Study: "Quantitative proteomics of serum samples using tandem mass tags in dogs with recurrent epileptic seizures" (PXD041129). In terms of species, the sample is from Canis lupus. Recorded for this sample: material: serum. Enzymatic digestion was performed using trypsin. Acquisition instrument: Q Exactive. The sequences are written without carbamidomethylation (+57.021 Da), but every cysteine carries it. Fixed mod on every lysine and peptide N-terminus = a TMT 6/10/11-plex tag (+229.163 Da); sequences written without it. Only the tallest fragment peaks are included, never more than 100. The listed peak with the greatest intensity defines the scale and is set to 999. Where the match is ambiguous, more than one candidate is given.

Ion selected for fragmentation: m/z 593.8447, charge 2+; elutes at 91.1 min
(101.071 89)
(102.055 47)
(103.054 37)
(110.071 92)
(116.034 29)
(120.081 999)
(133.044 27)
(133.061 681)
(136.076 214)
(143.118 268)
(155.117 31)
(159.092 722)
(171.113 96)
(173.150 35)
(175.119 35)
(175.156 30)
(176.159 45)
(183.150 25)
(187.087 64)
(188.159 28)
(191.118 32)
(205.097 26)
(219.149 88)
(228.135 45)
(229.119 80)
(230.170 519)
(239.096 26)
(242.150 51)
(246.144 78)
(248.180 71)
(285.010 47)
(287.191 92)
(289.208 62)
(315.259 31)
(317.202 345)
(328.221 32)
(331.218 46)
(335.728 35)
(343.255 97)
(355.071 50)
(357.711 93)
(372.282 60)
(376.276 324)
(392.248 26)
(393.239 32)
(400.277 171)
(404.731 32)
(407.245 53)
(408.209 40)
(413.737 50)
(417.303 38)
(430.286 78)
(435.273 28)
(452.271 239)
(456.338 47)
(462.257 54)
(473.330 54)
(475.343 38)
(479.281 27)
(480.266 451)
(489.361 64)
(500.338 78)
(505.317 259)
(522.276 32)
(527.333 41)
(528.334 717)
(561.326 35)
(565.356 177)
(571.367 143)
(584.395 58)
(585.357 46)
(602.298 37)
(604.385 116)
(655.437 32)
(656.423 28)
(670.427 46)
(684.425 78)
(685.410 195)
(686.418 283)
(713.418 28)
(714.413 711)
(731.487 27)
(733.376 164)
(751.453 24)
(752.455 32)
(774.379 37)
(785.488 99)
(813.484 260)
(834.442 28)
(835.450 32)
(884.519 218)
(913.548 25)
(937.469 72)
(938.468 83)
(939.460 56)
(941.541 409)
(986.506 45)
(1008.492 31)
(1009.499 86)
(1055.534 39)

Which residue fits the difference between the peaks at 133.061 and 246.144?
Subtraction gives 113.083, which matches the residue mass of leucine or isoleucine (L/I) (113.084).

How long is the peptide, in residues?
9 residues long.

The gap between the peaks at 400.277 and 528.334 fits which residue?
It works out to 128.057, which fits glutamine (Q) (residue mass 128.059).

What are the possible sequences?
* GLQWVAGIN (99%)

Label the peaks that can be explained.
101.071 is imm Q; 116.034 is y1-NH3; 133.061 is y1; 159.092 is imm W; 228.135 is y2-H2O; 229.119 is y2-NH3; 230.170 is cleaved tag; 242.150 is internal AGI; 246.144 is y2; 287.191 is b1; 372.282 is a2; 400.277 is b2; 500.338 is a3; 528.334 is b3; 686.418 is a4; 714.413 is b4; 785.488 is a5; 813.484 is b5; 884.519 is b6; 913.548 is a7; 941.541 is b7

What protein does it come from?
Ig-like domain-containing protein (A0A8C0M7H1), residues 63 to 71; number of other genes with the same peptide: 12.

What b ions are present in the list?
b1, b2, b3, b4, b5, b6 and b7.

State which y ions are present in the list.
y1 and y2.